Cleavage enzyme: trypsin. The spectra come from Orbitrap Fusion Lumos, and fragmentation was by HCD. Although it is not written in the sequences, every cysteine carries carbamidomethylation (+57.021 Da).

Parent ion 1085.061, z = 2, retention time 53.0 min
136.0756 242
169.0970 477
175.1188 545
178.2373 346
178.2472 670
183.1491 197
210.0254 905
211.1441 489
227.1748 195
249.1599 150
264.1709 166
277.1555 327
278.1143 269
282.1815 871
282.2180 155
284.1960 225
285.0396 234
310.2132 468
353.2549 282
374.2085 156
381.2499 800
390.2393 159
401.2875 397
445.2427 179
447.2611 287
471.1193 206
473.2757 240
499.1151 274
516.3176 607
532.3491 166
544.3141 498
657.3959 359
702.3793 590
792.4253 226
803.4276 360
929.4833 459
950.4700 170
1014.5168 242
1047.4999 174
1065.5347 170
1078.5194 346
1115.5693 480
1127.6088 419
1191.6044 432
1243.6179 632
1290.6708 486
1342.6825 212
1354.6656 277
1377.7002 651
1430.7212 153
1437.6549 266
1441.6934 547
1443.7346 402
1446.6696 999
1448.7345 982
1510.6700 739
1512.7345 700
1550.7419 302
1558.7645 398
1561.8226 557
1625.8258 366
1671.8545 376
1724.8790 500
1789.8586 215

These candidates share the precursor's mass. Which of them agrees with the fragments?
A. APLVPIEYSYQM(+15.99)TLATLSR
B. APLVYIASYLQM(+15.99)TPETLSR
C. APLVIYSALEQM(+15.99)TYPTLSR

APLVYIASYLQM(+15.99)TPETLSR, candidate B.

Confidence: high, 90%
Peak annotations: 136.0756 (imm Y) | 169.0970 (b2) | 175.1188 (y1) | 264.1709 (b3-H2O) | 282.1815 (b3) | 310.2132 (int. PLV) | 353.2549 (a4) | 381.2499 (b4) | 447.2611 (int. VYIA) | 473.2757 (int. PLVY) | 516.3176 (a5) | 544.3141 (b5) | 657.3959 (b6) | 702.3793 (y6) | 803.4276 (y7) | 950.4700 (y8) | 1014.5168 (y9-CH4SO) | 1078.5194 (y9) | 1127.6088 (y10-CH4SO) | 1191.6044 (y10) | 1290.6708 (y11-CH4SO) | 1354.6656 (y11) | 1377.7002 (y12-CH4SO) | 1441.6934 (y12) | 1448.7345 (y13-CH4SO) | 1512.7345 (y13) | 1561.8226 (y14-CH4SO) | 1625.8258 (y14) | 1724.8790 (y15-CH4SO)